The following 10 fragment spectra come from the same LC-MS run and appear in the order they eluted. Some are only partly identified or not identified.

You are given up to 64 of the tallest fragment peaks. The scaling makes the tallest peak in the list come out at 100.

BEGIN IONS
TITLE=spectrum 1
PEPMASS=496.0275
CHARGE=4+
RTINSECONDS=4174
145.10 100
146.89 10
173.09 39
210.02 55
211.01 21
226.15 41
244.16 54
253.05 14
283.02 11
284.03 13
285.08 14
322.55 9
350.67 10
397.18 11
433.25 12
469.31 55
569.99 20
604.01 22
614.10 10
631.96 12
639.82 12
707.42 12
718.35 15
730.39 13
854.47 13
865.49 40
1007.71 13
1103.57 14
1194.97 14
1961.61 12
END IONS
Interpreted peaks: 145.10 -> a2+ | 469.31 -> y4+ | 244.16 -> y2+ | 226.15 -> y2-H2O+ | 865.49 -> y8+ | 173.09 -> b2+ | 569.99 -> y15+++ | 730.39 -> int. PERFSI | 854.47 -> y15++ | 433.25 -> y8++ | 707.42 -> y6+ | 397.18 -> int. GTTH
First choice: TATPERFSILGTTHPKPK (fairly confident)
Mass error: +0.8 ppm | Bonds covered: 6 of 17 | Residues the ladder does not order: T1-A2, P4-L10, G11-T12, T13-H14, P15-K16, P17-K18

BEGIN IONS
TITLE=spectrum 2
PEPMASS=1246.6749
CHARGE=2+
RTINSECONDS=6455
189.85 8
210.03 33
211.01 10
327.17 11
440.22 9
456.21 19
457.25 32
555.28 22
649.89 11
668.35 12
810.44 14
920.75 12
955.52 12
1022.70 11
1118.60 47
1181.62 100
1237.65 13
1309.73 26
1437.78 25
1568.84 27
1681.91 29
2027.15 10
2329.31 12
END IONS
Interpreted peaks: 1181.62 -> y12+ | 1118.60 -> y21++ | 457.25 -> y4+ | 1681.91 -> y16+ | 1568.84 -> y15+ | 1309.73 -> y13+ | 1437.78 -> y14+ | 555.28 -> int. PTQEV | 456.21 -> int. PTQE | 810.44 -> b8+ | 1237.65 -> p-NH3++ | 955.52 -> y10+ | 327.17 -> int. PTQ | 440.22 -> y4-NH3+
First choice: AAIPTQEVLMQKPELAAGSVPNAR as its M+1 isotope (fairly confident)
Bonds covered: 8 of 23 | Residues the ladder does not order: A1-I3, P4-V8, P13-E14, L15-V20, P21-R24

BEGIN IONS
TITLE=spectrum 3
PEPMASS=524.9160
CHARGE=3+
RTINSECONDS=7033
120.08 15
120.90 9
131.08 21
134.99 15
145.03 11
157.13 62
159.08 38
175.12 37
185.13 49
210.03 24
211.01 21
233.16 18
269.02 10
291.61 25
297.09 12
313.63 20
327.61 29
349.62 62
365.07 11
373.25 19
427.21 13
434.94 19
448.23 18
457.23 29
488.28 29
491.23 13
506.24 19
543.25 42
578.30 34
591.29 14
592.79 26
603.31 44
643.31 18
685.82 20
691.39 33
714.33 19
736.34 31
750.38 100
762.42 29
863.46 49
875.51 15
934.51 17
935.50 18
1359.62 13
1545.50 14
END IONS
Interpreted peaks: 543.25 -> y9++ | 159.08 -> b2+ | 175.12 -> y1+ | 578.30 -> y4+ | 691.39 -> y5+ | 736.34 -> y13++ | 762.42 -> y6+ | 592.79 -> y10++ | 131.08 -> a2+ | 506.24 -> y8-NH3++ | 643.31 -> y11++ | 120.08 -> Imm-F | 875.51 -> y7+ | 491.23 -> y13+++
First choice: TGETVGDIALQQFR + a calcium ion in place of two protons (+37.947 Da) (site open) (fairly confident)

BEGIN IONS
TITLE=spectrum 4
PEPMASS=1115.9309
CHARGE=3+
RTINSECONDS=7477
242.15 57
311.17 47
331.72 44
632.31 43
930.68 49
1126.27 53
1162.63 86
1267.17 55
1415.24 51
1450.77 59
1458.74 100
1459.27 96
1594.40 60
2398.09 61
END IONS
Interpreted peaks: 1458.74 -> y14+ | 1162.63 -> y11+ | 242.15 -> b2+ | 1415.24 -> y27++ | 311.17 -> b3-H2O+
First choice: LQSVSPSIAVTQIQGQTFPAQPIASGGVRYDK as its M+2 isotope (tentative)

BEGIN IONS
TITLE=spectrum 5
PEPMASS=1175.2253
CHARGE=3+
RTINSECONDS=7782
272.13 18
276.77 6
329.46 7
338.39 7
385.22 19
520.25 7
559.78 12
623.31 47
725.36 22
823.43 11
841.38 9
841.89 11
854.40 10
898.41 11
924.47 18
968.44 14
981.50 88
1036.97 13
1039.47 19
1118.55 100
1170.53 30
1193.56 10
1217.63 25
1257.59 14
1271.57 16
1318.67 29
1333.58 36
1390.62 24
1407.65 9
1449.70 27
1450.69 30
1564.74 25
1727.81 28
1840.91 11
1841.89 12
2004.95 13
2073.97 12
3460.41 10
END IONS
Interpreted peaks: 1118.55 -> y10+ | 981.50 -> y9+ | 623.31 -> y5+ | 1333.58 -> b11+ | 1170.53 -> b10+ | 1318.67 -> y12+ | 1727.81 -> y15+ | 1449.70 -> y13+ | 1217.63 -> y11+ | 1564.74 -> y14+ | 1390.62 -> b12+ | 725.36 -> b6+ | 1039.47 -> b9+ | 385.22 -> b3+ | 272.13 -> b2+ | 924.47 -> y8+ | 968.44 -> b8+ | 1036.97 -> b17++ | 559.78 -> y10++ | 1840.91 -> y16+ | 841.89 -> b14++ 13C | 823.43 -> y7+ | 854.40 -> b7+ | 1193.56 -> b20-H2O++ | 841.38 -> b14++ | 520.25 -> b9++
First choice: RDIPNEENAMYGKYLYDMTVHGTSLPSTYR as its M+2 isotope (confident)
Bonds covered: 20 of 29 | From protein: Uncharacterized protein (C3747_276g19, A0A2V2VEA0) | Protein's organism: Trypanosoma cruzi | Residues the ladder does not order: R1-D2, P4-E6, K13-Y14, S24-L25, P26-R30

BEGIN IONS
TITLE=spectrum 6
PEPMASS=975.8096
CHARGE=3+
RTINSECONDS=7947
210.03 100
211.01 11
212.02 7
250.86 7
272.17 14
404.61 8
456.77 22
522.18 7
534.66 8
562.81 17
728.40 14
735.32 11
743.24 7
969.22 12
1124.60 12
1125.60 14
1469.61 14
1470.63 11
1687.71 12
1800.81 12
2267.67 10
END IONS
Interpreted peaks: 456.77 -> y7++ | 562.81 -> y9++ | 1125.60 -> y9+ 13C | 272.17 -> y2+ | 728.40 -> y12++ | 1124.60 -> y9+
First choice: TGPFDRQYEMQDFALPDLELERPR as its M+2 isotope (tentative); else TGPFDRQYEMQ[Deamidated]DFALPDLELERPR as its M+1 isotope (doubtful); else TGPFDRQ[Deamidated]YEMQDFALPDLELERPR as its M+1 isotope (doubtful)

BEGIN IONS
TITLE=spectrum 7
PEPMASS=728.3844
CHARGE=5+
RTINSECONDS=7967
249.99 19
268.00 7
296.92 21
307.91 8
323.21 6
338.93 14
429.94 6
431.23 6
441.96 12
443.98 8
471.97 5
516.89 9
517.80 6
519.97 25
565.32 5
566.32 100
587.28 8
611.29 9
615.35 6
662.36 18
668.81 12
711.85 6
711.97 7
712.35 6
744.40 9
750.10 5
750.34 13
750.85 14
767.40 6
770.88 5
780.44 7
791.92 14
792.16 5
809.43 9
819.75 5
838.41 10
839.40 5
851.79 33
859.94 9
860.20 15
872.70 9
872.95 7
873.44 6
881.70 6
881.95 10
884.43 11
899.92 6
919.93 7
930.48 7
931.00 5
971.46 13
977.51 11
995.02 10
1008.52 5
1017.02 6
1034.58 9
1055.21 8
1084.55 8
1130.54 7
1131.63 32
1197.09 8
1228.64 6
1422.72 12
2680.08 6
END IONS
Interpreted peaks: 566.32 -> y10++ | 851.79 -> y22+++ | 1131.63 -> y10+ | 662.36 -> y6+ | 995.02 -> y17++ | 611.29 -> int. PHFSAA | 809.43 -> y7+ | 1034.58 -> y9+ | 1084.55 -> b11+ | 1055.21 -> y28+++ | 930.48 -> y16++ | 780.44 -> y14++ | 1228.64 -> y21++ | 323.21 -> int. PPK | 517.80 -> y9++
First choice: LSTATPHFSAAPPELKEWNISLDPPKFPVGFSR as its M+1 isotope (fairly confident)
Bonds covered: 10 of 32 | Residues the ladder does not order: L1-T5, P6-A11, P13-K16, W18-N19, I20-D23, P25-K26, P28-R33

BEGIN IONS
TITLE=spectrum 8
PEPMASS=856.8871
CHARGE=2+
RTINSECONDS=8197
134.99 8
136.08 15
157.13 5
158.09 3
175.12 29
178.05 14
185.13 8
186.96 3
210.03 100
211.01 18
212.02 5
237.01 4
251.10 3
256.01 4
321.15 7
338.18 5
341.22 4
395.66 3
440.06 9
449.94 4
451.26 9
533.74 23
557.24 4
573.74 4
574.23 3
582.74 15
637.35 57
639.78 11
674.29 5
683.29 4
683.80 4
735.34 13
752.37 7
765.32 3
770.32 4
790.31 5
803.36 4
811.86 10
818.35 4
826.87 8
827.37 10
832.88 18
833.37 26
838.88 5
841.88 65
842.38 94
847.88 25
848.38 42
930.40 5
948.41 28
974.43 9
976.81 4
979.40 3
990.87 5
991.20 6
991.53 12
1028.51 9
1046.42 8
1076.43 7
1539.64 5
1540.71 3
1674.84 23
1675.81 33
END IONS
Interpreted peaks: 637.35 -> y4+ | 848.38 -> p-NH3++ | 175.12 -> y1+ | 847.88 -> p-H2O++ | 582.74 -> y8-NH3++ | 136.08 -> Imm-Y | 735.34 -> y5-NH3+ | 639.78 -> y9++ | 1028.51 -> y7+ | 451.26 -> y3+ | 185.13 -> b2+ | 1076.43 -> b9+ | 321.15 -> y2-NH3+ | 752.37 -> y5+ | 674.29 -> y10-H2O++ | 157.13 -> a2+ | 338.18 -> y2+ | 683.29 -> y10++ | 158.09 -> y1-NH3+
First choice: IAYSPDYLDWLYR + a calcium ion in place of two protons (+37.947 Da) (site open) (fairly confident)

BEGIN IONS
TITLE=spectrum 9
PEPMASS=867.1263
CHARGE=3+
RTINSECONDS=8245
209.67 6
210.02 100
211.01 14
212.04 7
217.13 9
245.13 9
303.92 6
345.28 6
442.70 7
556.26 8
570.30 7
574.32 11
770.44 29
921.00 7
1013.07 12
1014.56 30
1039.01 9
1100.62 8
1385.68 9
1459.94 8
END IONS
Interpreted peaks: 1014.56 -> y9+ | 770.44 -> y7+ | 1013.07 -> y18++ | 574.32 -> y5+ | 1385.68 -> b13+ | 921.00 -> y16++
First choice: N[Deamidated]GSTDVALVRIEELSPFPVAEVQK (fairly confident)
Mass error: +1.1 ppm | Bonds covered: 6 of 23 | Residues the ladder does not order: N1-V6, A7-L8, V9-E13, L14-S15, P16-F17, P18-V19, A20-K24

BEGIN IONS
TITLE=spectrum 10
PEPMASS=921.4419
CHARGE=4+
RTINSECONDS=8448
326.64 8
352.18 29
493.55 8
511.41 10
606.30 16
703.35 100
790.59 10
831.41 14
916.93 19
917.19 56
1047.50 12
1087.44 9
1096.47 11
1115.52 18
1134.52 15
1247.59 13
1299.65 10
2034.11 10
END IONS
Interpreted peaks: 703.35 -> y6+ | 352.18 -> y6++ | 606.30 -> y5+ | 1134.52 -> y10+ | 831.41 -> y7+ | 1247.59 -> b12+ | 1047.50 -> y9+
First choice: MTEALEAMAELGM[Oxidation]EQAREEALLLSSEQPPGNYR as its M+2 isotope (doubtful); else MTEALEAM[Oxidation]AELGMEQAREEALLLSSEQPPGNYR as its M+2 isotope (doubtful); else M[Oxidation]TEALEAMAELGMEQAREEALLLSSEQPPGNYR as its M+2 isotope (doubtful)

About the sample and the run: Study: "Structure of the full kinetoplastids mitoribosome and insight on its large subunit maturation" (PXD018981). The study's record names Leishmania tarentolae and Trypanosoma cruzi cruzi. Digestion was done with trypsin. The measurements were made on Q Exactive.